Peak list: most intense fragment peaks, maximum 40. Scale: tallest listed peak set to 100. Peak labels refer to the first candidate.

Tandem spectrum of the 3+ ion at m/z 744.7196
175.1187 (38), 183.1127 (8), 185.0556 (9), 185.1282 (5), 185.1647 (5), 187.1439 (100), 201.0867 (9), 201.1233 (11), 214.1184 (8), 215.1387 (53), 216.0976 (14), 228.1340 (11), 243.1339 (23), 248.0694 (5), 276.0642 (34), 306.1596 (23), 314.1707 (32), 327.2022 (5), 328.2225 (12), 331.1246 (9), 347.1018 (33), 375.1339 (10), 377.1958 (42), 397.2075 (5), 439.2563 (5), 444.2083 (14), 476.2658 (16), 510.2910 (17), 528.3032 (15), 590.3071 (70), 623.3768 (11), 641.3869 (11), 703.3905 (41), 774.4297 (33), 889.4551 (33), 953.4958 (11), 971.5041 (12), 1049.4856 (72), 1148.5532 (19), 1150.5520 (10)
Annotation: 175.1187 y(1) +R, 306.1596 y(2) +M, 377.1958 y(3) +A, 476.2658 y(4) +V, 590.3071 y(5) +N, 703.3905 y(6) +I, 774.4297 y(7) +A, 889.4551 y(8) +D, 1049.4856 y(9) +C[Carbamidomethyl], 1148.5532 y(10) +V, 215.1387 b(2) +TI, 328.2225 b(3) +L, 528.3032 b(5) +EA, 641.3869 b(6) +L, 971.5041 b(9) +NTD, 439.2563 b(4)-H2O, 510.2910 b(5)-H2O, 623.3768 b(6)-H2O, 953.4958 b(9)-H2O, 187.1439 a(2), 185.1282 int(AL), 201.0867 int(EA), 214.1184 int(NV), 216.0976 int(NT), 228.1340 int(LN), 243.1339 int(LE), 248.0694 int(C[Carbamidomethyl]D-CO), 276.0642 int(C[Carbamidomethyl]D), 314.1707 int(LEA), 327.2022 int(INV), 331.1246 int(NTD), 347.1018 int(C[Carbamidomethyl]DA), 375.1339 int(VC[Carbamidomethyl]D), 444.2083 int(LNTD)
Assignment: TILEALNTDLVC[Carbamidomethyl]DAINVAMR 99%
Modifications: carbamidomethylation on C12
Calculated mass: 2231.1290 Da
Error: +3.6 ppm
Matched intensity: 95%
Bond coverage: 15 of 19
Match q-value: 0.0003
Precursor neutral mass: 2231.137 Da
Order not shown by the fragments: T1-I2, E4-A5, N7-D9

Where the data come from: Proteins were cut into peptides with trypsin. Fragment spectra were generated by HCD and measured on Q Exactive.